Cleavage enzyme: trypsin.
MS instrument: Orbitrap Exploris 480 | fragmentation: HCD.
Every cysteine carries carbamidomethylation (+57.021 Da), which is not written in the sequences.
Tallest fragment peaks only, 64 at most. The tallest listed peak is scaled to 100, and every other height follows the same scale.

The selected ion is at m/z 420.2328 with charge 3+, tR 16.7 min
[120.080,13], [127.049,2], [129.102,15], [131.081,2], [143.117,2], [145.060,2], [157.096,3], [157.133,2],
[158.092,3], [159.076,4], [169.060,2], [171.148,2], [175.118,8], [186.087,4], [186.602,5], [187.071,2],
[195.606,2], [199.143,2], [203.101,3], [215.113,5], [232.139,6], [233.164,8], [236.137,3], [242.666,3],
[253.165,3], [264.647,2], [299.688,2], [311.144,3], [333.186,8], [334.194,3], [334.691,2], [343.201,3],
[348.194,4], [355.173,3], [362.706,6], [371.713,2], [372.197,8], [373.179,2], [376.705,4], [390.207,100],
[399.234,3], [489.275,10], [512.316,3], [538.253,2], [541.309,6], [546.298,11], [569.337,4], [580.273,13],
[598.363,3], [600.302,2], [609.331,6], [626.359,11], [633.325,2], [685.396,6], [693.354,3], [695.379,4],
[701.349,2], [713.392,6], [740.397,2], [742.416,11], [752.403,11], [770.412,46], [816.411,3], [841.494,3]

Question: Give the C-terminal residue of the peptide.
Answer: That is arginine (R).

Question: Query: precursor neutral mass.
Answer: 1257.677 Da. Working: subtract the proton mass 1.00728 from the m/z, then multiply by 3.

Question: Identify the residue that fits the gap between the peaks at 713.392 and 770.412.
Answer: Difference 57.020, in line with glycine (G) (residue mass 57.021).

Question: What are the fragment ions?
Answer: 175.12 (y1), 232.14 (y2), 333.19 (y3), 390.21 (y4), 195.61 (y4²⁺), 489.28 (y5), 546.30 (y6), 633.33 (y7), 399.23 (b3), 512.32 (b4), 569.34 (b5), 626.36 (b6), 713.39 (b7), 770.41 (b8), 158.09 (y1-NH3), 215.11 (y2-NH3), 372.20 (y4-H2O), 373.18 (y4-NH3), 186.60 (y4-H2O²⁺), 236.14 (y5-H2O²⁺), 264.65 (y6-H2O²⁺), 253.17 (b2-NH3), 609.33 (b6-NH3), 695.38 (b7-H2O), 348.19 (b7-H2O²⁺), 752.40 (b8-H2O), 376.71 (b8-H2O²⁺), 598.36 (a6), 685.40 (a7), 742.42 (a8), 127.05 (internal GS-H2O), 129.10 (internal GV-CO), 131.08 (internal GT-CO), 145.06 (internal GS), 157.10 (internal GV), 159.08 (internal GT)

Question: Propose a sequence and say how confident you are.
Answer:
1. LRELGGSGVGTGR	high, 99%

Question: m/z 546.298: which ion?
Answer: The signal at m/z 546.298 corresponds to y6, namely the last 6 residues (GVGTGR), charge 1+.